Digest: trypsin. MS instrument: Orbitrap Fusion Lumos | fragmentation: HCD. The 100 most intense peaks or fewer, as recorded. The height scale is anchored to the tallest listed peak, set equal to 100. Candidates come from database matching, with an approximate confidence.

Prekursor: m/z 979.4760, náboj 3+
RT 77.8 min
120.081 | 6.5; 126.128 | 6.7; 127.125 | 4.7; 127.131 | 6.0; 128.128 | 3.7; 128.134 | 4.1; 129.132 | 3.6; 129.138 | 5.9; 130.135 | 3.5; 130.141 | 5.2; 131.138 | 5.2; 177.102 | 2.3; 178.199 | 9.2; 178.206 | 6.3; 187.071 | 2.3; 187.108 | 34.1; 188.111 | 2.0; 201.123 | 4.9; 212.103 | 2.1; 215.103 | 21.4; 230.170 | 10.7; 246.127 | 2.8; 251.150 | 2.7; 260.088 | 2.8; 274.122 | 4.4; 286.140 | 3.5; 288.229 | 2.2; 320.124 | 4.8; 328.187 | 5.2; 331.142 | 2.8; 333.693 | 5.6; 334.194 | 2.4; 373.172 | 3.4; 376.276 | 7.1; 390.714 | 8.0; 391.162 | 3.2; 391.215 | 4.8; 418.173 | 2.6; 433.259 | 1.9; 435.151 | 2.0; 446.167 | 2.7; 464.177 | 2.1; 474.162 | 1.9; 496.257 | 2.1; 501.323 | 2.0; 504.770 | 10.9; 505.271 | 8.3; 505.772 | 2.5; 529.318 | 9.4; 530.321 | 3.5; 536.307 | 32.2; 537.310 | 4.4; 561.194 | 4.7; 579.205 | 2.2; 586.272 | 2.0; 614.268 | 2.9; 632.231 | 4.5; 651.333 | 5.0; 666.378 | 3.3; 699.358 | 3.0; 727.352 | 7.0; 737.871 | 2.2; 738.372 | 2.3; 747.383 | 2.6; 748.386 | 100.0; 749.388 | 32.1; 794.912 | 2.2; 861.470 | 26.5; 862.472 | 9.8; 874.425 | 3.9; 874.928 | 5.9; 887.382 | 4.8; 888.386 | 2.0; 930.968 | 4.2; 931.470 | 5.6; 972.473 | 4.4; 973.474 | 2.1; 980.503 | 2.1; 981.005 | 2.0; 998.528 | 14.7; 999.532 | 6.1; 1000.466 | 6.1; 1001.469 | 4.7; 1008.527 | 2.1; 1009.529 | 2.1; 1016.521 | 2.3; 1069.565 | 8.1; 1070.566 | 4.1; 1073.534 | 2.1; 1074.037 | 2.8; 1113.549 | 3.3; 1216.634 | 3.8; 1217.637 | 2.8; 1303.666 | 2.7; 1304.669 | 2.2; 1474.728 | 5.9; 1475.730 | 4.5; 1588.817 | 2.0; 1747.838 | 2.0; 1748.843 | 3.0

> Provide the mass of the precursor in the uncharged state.
Neutral mass = 3 × (m/z − 1.00728) = 2935.406 Da.

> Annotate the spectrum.
Imm-F at 120.081, tag reporter at 126.128, tag reporter at 127.125, tag reporter at 127.131, tag reporter at 128.128, tag reporter at 128.134, tag reporter at 129.132, tag reporter at 129.138, tag reporter at 130.135, tag reporter at 130.141, tag reporter at 131.138, int. DA at 187.071, a2 at 187.108, a2 iso1 at 188.111, int. LS at 201.123, b2 at 215.103, intact tag at 230.170, int. IC[+57.0215]-CO at 246.127, int. HL at 251.150, int. SGD at 260.088, int. IC[+57.0215] at 274.122, int. DAV at 286.140, int. DGF at 320.124, b3 at 328.187, int. C[+57.0215]LG at 331.142, int. LSGD at 373.172, y1 at 376.276, int. GFDA at 391.162, int. DGFD at 435.151, y2 at 536.307, y2 iso1 at 537.310, y3 at 651.333, y11(2+) at 737.871, y11(2+) iso1 at 738.372, y4 at 748.386, y4 iso1 at 749.388, y5 at 861.470, y5 iso1 at 862.472, y13(2+) at 874.425, y13(2+) iso1 at 874.928, y14(2+) at 930.968, y14(2+) iso1 at 931.470, y6 at 998.528, y6 iso1 at 999.532, y7 at 1069.565, y7 iso1 at 1070.566, y17(2+) at 1073.534, y17(2+) iso1 at 1074.037, y8 at 1216.634, y8 iso1 at 1217.637, y9 at 1303.666, y9 iso1 at 1304.669, y11 at 1474.728, y11 iso1 at 1475.730, y13 at 1747.838, y13 iso1 at 1748.843

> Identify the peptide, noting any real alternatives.
- DVLSGDGFDAVIC[+57.0215]LGNSFAHLPDC[+57.0215]K[+229.1629] [very high, 99%]

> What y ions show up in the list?
y1, y2, y3, y4, y5, y6, y7, y8, y9, y11, y13, y14 and y17.

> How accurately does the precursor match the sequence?
m/z calculated: 979.4755. Resulting error: +0.5 ppm.